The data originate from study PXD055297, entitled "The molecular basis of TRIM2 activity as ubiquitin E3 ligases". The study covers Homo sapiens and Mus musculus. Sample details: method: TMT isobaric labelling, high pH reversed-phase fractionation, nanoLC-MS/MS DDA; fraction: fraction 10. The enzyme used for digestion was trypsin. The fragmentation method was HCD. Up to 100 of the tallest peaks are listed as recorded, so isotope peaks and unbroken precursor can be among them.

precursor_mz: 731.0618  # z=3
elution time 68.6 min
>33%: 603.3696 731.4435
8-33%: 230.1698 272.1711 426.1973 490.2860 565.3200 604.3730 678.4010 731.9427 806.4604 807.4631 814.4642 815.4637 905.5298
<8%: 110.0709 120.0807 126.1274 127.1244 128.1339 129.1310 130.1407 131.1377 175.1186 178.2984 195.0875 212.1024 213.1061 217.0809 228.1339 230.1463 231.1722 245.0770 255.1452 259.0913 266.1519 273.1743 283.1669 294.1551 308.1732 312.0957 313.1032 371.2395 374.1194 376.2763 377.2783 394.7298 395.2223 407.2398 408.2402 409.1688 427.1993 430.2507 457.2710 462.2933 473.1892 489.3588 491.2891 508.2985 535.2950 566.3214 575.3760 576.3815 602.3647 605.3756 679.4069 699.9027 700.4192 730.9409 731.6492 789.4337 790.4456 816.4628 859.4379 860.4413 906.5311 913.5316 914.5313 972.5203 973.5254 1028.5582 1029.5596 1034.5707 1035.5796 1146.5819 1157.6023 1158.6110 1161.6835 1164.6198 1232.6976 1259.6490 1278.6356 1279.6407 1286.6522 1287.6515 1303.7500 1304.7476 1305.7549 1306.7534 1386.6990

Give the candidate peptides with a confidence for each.
[+229.1629]-PYLPNVDEEVQIGHVPR (0.99)

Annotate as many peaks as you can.
y1 (175.12) | y2 (272.17) | y3 (371.24) | y4 (508.30) | y5 (565.32) | y5++ (283.17) | y6 (678.40) | y7 (806.46) | y8 (905.53) | y9 (1034.57) | y11 (1278.64) | b2 (490.29) | b3 (603.37) | b4 (700.42) | b5 (814.46) | b6 (913.53) | b7 (1028.56) | b8 (1157.60) | b9 (1286.65) | y2-NH3 (255.15) | y7-NH3 (789.43) | y7-NH3++ (395.22) | y10-NH3 (1146.58) | a2 (462.29) | a3 (575.38) | int(GH) (195.09) | int(PN) (212.10) | int(DE-CO) (217.08) | int(VQ) (228.13) | int(DE) (245.08) | int(EE) (259.09) | int(GHV) (294.16) | int(IGH) (308.17) | int(DEE) (374.12) | int(IGHV) (407.24) | int(PNVD) (426.20) | int(VDEE) (473.19) | imm H (110.07) | whole tag (230.17) | tag reporter (126.13) | tag reporter (127.12) | tag reporter (128.13) | tag reporter (129.13) | tag reporter (130.14) | tag reporter (131.14) | int(PN) 13C (213.11) | whole tag 13C (231.17) | y2 13C (273.17) | int(PNVD) 13C (427.20) | b2 13C (491.29) | y5 13C (566.32) | a3 13C (576.38) | b3 13C (604.37) | b3 13C2 (605.38) | y6 13C (679.41) | y7 13C (807.46) | b5 13C (815.46) | b5 13C2 (816.46) | y8 13C (906.53) | b6 13C (914.53) | b7 13C (1029.56) | y9 13C (1035.58) | b8 13C (1158.61) | y11 13C (1279.64) | b9 13C (1287.65)

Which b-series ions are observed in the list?
b2, b3, b4, b5, b6, b7, b8 and b9.